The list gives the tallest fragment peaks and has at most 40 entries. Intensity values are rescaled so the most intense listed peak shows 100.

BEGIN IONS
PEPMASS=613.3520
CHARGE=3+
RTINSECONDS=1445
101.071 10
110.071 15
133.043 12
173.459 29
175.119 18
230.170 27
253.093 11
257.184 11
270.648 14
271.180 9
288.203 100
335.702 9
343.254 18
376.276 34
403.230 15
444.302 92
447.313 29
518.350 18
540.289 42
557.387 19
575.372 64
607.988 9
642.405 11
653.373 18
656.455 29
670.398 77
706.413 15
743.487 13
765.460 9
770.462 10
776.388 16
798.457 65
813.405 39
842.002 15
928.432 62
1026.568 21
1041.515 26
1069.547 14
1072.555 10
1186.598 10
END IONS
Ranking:
* [TMT6plex]-ITLVSSGSGTMGAAK[TMT6plex] (confident)
Elemental formula: C73[13C]8H142N18[15N]2O25S
Calculated mass: 1837.0385 Da
Error: -2.3 ppm
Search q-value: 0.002
Protein: Flotillin-1 (FLOT1, O75955)
Location: 378-392
Order not shown by the fragments: S6-T10
Fragment ions: 230.170 -> whole tag, 343.254 -> b1, 376.276 -> y1, 444.302 -> b2, 447.313 -> y2, 518.350 -> y3, 557.387 -> b3, 575.372 -> y4, 656.455 -> b4, 706.413 -> y5, 743.487 -> b5

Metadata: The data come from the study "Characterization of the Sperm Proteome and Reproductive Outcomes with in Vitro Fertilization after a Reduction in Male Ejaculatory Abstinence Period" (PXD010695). Biological source: Homo sapiens. Sample details: material: sperm from semen; clinical group: normal. The digestion used trypsin. The measurements used Orbitrap Fusion as the mass spectrometer and HCD for fragmentation.